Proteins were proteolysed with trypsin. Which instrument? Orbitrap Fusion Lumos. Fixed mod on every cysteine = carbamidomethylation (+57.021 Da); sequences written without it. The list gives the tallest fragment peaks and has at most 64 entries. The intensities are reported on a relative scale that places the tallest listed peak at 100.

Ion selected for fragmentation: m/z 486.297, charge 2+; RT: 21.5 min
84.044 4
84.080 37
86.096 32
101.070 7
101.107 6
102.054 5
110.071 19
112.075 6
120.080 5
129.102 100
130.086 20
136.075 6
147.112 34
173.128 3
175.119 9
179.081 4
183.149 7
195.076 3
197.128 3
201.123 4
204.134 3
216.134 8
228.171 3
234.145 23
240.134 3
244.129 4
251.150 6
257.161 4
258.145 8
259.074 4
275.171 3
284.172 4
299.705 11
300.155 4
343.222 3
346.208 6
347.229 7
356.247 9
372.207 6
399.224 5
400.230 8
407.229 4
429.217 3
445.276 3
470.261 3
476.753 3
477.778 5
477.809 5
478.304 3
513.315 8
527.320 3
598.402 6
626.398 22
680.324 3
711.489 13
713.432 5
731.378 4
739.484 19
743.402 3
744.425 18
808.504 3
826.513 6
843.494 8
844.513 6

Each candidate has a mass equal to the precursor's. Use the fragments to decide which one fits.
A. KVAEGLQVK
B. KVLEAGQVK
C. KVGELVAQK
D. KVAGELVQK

Option C. b and y ions with a match: 4 for A, 5 for B, 8 for C and 5 for D.

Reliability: very strong
Peak annotations:
m/z 84.044: imm(E-H2O)
m/z 84.080: imm(K-NH3)
m/z 86.096: imm(L/I)
m/z 101.070: imm(Q)
m/z 101.107: a1
m/z 102.054: imm(E)
m/z 129.102: y1-H2O
m/z 130.086: y1-NH3
m/z 147.112: y1
m/z 228.171: b2
m/z 257.161: y2-H2O
m/z 258.145: y2-NH3
m/z 275.171: y2
m/z 300.155: internal-GEL
m/z 346.208: y3
m/z 399.224: internal-VGEL
m/z 445.276: y4
m/z 527.320: b5
m/z 744.425: y7
m/z 843.494: y8